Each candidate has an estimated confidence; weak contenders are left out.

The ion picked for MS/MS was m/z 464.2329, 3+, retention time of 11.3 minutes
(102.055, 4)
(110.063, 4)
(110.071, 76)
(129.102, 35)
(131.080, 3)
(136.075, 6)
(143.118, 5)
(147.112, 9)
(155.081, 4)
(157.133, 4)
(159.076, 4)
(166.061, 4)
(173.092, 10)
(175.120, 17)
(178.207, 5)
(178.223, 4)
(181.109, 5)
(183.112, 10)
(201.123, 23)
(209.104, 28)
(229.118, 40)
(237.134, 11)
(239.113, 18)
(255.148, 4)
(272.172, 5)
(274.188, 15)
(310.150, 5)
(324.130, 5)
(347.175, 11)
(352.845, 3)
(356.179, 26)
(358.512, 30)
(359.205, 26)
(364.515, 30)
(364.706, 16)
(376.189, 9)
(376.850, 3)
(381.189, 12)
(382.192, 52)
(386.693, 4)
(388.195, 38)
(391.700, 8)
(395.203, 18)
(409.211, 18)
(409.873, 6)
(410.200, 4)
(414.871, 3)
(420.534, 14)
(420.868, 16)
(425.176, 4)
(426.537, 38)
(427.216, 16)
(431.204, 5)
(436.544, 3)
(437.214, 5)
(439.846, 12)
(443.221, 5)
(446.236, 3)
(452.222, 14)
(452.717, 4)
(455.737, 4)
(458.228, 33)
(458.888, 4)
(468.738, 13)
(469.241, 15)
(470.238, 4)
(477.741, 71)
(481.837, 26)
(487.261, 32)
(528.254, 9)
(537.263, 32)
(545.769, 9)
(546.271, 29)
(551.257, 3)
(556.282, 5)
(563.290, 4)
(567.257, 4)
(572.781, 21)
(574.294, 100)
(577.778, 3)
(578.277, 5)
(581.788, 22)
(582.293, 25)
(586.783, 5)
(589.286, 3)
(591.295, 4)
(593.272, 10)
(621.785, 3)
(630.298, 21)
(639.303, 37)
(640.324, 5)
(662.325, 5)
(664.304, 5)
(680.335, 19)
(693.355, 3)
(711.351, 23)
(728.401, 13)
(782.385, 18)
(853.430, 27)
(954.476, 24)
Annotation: 175.120 [y(1) +R] | 272.172 [y(2) +P] | 359.205 [y(3) +S] | 487.261 [y(4) +Q] | 574.294 [y(5) +S] | 711.351 [y(6) +H] | 356.179 [y(6)++] | 782.385 [y(7) +A] | 391.700 [y(7)++] | 853.430 [y(8) +A] | 427.216 [y(8)++] | 954.476 [y(9) +T] | 477.741 [y(9)++] | 546.271 [y(10)++ +H] | 364.515 [y(10)+++] | 581.788 [y(11)++ +A] | 388.195 [y(11)+++] | 639.303 [y(12)++ +D] | 426.537 [y(12)+++] | 229.118 [b(2) +LD] | 437.214 [b(4) +AH] | 680.335 [b(7) +TAA] | 452.717 [b(9)++ +HS] | 255.148 [y(2)-NH3] | 470.238 [y(4)-NH3] | 556.282 [y(5)-H2O] | 347.175 [y(6)-H2O++] | 468.738 [y(9)-H2O++] | 537.263 [y(10)-H2O++] | 572.781 [y(11)-H2O++] | 630.298 [y(12)-H2O++] | 591.295 [b(6)-H2O] | 662.325 [b(7)-H2O] | 551.257 [b(11)-H2O++] | 201.123 [a(2)] | 458.228 [prec-H2O+++] | 155.081 [int TA-H2O] | 173.092 [int TA] | 181.109 [int AH-CO] | 209.104 [int AH] | 239.113 [int HT] | 310.150 [int AHT] | 324.130 [int DAH] | 381.189 [int AHTA] | 425.176 [int DAHT] | 110.071 [imm H] | 469.241 [y(9)-H2O++ isotope] | 582.293 [y(11)++ isotope]
Sequence: LDAHTAAHSQSPR
Certainty: 0.99
Lower-ranked matches: n/a
Modified residues: none
Chemical formula: C57H91N21O20
Calculated mass: 1389.6749 Da
Mass error: +1.4 ppm
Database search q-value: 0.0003
Precursor neutral mass: 1389.677 Da
Specificity: one end was not made by the enzyme
Residues the ladder does not order: none

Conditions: Recorded for this sample: run type: standard; material: synthetic tryptic peptide pool. The mass spectrometer used was Orbitrap Fusion ETD, with HCD as the fragmentation method. No biological sample was used; the peptides were synthesised.